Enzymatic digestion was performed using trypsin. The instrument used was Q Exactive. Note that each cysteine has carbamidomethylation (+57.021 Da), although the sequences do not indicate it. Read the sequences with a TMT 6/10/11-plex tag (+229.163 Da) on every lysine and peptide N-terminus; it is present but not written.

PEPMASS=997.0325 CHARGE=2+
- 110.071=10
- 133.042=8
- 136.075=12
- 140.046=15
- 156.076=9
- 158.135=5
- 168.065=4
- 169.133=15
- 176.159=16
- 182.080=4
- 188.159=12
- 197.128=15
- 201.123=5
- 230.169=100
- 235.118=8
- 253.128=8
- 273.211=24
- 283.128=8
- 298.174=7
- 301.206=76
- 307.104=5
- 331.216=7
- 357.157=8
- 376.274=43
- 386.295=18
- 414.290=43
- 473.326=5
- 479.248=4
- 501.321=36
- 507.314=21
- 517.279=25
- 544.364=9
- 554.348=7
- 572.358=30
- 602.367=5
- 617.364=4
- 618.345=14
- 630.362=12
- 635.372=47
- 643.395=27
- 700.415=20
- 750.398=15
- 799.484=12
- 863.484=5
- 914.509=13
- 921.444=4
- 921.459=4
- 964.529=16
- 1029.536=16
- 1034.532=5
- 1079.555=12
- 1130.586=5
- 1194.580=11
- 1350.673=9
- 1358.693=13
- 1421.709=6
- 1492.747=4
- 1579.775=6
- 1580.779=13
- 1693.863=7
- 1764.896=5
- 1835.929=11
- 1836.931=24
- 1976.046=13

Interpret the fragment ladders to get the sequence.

A neutral mass of 1992.050 Da follows from the precursor at m/z 997.0325 with charge 2+.

y series | from C-terminus | start H2O + H+ (19.018):
y1 376.274: +357.256 = K(+229.16)
y2 507.314: +131.040 = M
y3 635.372: +128.058 = Q
y4 750.398: +115.026 = D
y5 863.484: +113.086 = L/I
y6 964.529: +101.045 = T
y7 1079.555: +115.026 = D
y8 1194.580: +115.025 = D
y? 1350.673: +156.093 = a gap, perhaps R, or G + V
y? 1421.709: +71.036 = A
y? 1492.747: +71.038 = A
y? 1579.775: +87.028 = S
Going from the last y ion to the whole peptide (MH+): 413.28 = a gap, perhaps A + L/I, after taking off the terminal +229.16

Starting from a proton (1.007), the b series reads from the N-terminus:
b1 301.206: +300.199 = A with the terminal +229.16
b2 414.290: +113.084 = L/I
b3 501.321: +87.031 = S
b4 572.358: +71.037 = A
b5 643.395: +71.037 = A
b6 700.415: +57.020 = G
b7 799.484: +99.069 = V
b8 914.509: +115.025 = D
b9 1029.536: +115.027 = D
b10 1130.586: +101.050 = T
b12 1358.693: +228.107 = a gap, perhaps D + L/I, or E + V, or M + P
What remains between the final b ion and the whole peptide (MH+, less water)? 616.35 = a stretch that the mass alone does not identify

Assigned peptide AISAAGVDDTLDQMK, theoretical mass 1992.060 Da. Caveat: nothing in these steps tells L from I.

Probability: 99%
Peak annotations: 230.169 [tag ion]; 301.206 [b_1]; 635.372 [y_3]; 414.290 [b_2]; 376.274 [y_1]; 501.321 [b_3]; 572.358 [b_4]; 643.395 [b_5]; 273.211 [a_1]; 507.314 [y_2]; 700.415 [b_6]; 386.295 [a_2]; 1029.536 [b_9]; 964.529 [y_6]; 750.398 [y_4]; 618.345 [y_3-NH3]; 914.509 [b_8]; 1358.693 [b_12]; 1079.555 [y_7]; 799.484 [b_7]; 1194.580 [y_8]; 1350.673 [y_10]; 544.364 [a_4]; 554.348 [b_4-H2O]; 1421.709 [y_11]; 1579.775 [y_13]; 201.123 [int. IS]; 1130.586 [b_10]; 863.484 [y_5]; 473.326 [a_3]; 1492.747 [y_12]; 617.364 [y_3-H2O]